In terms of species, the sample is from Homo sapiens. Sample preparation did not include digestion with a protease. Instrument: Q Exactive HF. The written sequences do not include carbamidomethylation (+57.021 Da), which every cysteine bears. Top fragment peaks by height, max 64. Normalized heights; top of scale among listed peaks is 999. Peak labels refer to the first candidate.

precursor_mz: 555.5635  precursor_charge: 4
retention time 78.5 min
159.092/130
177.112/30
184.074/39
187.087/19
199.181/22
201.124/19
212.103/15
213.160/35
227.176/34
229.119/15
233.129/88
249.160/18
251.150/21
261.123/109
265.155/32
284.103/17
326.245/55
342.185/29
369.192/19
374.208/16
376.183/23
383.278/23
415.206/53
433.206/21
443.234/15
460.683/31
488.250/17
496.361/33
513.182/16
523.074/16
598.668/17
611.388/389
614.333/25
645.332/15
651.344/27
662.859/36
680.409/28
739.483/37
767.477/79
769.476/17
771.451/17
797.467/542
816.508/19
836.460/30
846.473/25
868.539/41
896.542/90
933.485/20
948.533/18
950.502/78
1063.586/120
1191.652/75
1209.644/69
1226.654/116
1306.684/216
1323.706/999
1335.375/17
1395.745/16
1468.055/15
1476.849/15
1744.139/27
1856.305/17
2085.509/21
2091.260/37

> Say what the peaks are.
376.18,y(3)
651.34,y(5)
836.46,y(7)
950.50,y(8)
1063.59,y(9)
1226.65,y(10)
1323.71,y(11)
383.28,b(3)
496.36,b(4)
611.39,b(5)
797.47,b(6)
896.54,b(7)
933.49,y(8)-NH3
1209.64,y(10)-NH3
1306.68,y(11)-NH3
769.48,a(6)
868.54,a(7)
199.18,LI-CO internal
201.12,LD-CO internal
227.18,LI internal
229.12,LD internal
233.13,PY-CO internal
261.12,PY internal
374.21,PYI internal
488.25,PYIN internal
159.09,imm(W)

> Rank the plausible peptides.
RLILDWVPYINGKFKKDN
Certainty: 0.99

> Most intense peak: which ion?
The signal at m/z 1323.706 corresponds to y(11), namely the last 11 residues (PYINGKFKKDN), charge 1+.

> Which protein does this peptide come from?
Cytochrome b-c1 complex subunit 10 (UQCR11, O14957), residues 39 to 56.